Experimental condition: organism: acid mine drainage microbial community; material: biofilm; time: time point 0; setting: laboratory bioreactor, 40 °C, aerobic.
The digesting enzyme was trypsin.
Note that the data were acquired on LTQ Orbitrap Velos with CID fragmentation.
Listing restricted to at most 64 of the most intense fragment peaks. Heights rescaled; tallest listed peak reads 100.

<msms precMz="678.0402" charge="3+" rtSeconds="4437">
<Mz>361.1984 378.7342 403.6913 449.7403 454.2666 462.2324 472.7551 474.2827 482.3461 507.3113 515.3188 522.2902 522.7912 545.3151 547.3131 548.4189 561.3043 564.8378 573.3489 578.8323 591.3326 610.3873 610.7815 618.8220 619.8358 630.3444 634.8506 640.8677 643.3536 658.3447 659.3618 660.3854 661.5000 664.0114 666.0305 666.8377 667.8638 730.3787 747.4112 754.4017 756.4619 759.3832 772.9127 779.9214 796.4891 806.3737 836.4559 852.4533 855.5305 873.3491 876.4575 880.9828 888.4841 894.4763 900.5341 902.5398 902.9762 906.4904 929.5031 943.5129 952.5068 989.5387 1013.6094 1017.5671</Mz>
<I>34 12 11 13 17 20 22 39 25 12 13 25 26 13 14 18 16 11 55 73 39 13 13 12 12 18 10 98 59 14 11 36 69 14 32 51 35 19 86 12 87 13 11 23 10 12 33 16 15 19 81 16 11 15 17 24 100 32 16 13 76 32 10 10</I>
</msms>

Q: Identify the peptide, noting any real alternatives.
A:
* KVTSVDKAN[Deamidated]VLESSVLWR | 95%

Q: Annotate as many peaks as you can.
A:
mz,ion
902.9762,y16^2+
747.4112,y6
876.4575,y7
952.5068,y17^2+
578.8323,b11^2+
643.3536,b12^2+
573.3489,y4
474.2827,y3
660.3854,y5
361.1984,y2
836.4559,b16^2+
989.5387,y8
522.7912,b10^2+ 13C
522.2902,b10^2+
779.9214,b15^2+
472.7551,b9^2+
730.3787,b14^2+
630.3444,b6
929.5031,b17^2+
852.4533,y15^2+
943.5129,y17-H2O^2+
515.3188,b5

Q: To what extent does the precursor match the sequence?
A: The m/z calculates to 678.0406, so the error is -0.6 ppm.

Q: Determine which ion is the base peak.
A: Peak at m/z 902.9762, assigned y16^2+: the last 16 residues (TSVDKANVLESSVLWR), charge 2+.

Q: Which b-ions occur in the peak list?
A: b5, b6, b9, b10, b11, b12, b14, b15, b16 and b17.

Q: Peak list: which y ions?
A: y2, y3, y4, y5, y6, y7, y8, y15, y16 and y17.